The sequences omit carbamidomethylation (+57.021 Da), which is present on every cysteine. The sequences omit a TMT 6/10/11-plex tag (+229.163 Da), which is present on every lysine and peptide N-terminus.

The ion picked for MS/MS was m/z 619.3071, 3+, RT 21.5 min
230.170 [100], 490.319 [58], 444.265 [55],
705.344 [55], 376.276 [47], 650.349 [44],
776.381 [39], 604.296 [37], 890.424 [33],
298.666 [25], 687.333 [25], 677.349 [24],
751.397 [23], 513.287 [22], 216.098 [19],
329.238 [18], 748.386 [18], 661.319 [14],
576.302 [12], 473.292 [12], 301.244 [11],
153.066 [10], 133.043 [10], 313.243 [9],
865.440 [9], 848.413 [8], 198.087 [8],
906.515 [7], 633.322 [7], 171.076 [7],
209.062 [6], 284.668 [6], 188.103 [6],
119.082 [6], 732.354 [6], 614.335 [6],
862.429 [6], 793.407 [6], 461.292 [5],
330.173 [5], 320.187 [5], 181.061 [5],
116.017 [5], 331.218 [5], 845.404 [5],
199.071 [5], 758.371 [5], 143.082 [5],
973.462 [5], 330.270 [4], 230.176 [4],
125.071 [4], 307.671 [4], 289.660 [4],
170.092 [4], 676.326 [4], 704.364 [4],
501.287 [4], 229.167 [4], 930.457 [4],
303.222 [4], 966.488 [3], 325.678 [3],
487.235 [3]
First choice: VDCTANTNTCNK, 0.99
Mods: only the fixed ones
Chemical formula: C68[13C]8H128N20[15N]2O27S2
Theoretical neutral mass: 1854.8970 Da
Error: +1.3 ppm
Organism: Homo sapiens
Order taken from the database: none
Fragment ions: 376.276 -> y1, 490.319 -> y2, 650.349 -> y3, 325.678 -> y3 2+, 751.397 -> y4, 865.440 -> y5, 966.488 -> y6, 329.238 -> b1, 444.265 -> b2, 604.296 -> b3, 705.344 -> b4, 776.381 -> b5, 890.424 -> b6, 473.292 -> y2-NH3, 633.322 -> y3-NH3, 848.413 -> y5-NH3, 687.333 -> b4-H2O, 758.371 -> b5-H2O, 973.462 -> b7-H2O, 301.244 -> a1, 576.302 -> a3, 677.349 -> a4, 748.386 -> a5, 862.429 -> a6, 188.103 -> int. NT-CO, 198.087 -> int. NT-H2O, 216.098 -> int. NT, 133.043 -> imm. C(cam), 230.170 -> tag ion

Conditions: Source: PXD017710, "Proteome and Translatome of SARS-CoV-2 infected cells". Material from Homo sapiens was analysed. Experimental condition: run type: fraction series; material: cells; fraction: 4. The sample was digested using trypsin. Acquired on Q Exactive HF with HCD.